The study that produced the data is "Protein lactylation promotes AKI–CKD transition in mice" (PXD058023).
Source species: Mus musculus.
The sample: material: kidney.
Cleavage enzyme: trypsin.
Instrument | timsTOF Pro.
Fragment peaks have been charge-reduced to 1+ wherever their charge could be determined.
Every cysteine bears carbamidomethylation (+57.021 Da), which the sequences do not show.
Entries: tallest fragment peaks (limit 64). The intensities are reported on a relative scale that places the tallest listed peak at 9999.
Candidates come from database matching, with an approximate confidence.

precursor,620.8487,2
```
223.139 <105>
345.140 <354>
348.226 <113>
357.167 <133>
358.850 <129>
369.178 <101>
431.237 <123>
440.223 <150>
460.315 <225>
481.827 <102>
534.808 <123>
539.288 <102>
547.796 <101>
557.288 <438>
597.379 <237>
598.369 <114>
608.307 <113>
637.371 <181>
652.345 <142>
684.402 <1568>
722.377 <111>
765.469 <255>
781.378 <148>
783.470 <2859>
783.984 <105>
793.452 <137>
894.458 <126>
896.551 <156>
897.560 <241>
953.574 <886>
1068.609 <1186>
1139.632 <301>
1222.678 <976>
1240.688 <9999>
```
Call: TADGIVSHLK(lac)K
Estimated confidence: 90%
Mods: lactylation on K10
Elemental formula: C54H93N15O18
Taxon: Mus musculus
Precursor neutral mass: 1239.683 Da
Order not shown by the fragments: none
Assignments:
```
223.139 <105> "unassigned"
345.140 <354> "b4"
348.226 <113> "unassigned"
357.167 <133> "unassigned"
358.850 <129> "unassigned"
369.178 <101> "unassigned"
431.237 <123> "unassigned"
440.223 <150> "unassigned"
460.315 <225> "y3"
481.827 <102> "unassigned"
534.808 <123> "y9^2+"
539.288 <102> "b6-H2O"
547.796 <101> "b10^2+"
557.288 <438> "b6"
597.379 <237> "y4"
598.369 <114> "unassigned"
608.307 <113> "unassigned"
637.371 <181> "unassigned"
652.345 <142> "unassigned"
684.402 <1568> "y5"
722.377 <111> "unassigned"
765.469 <255> "y6-H2O"
781.378 <148> "b8"
783.470 <2859> "y6"
783.984 <105> "unassigned"
793.452 <137> "unassigned"
894.458 <126> "b9"
896.551 <156> "y7"
897.560 <241> "unassigned"
953.574 <886> "y8"
1068.609 <1186> "y9"
1139.632 <301> "y10"
1222.678 <976> "unassigned"
1240.688 <9999> "precursor"
```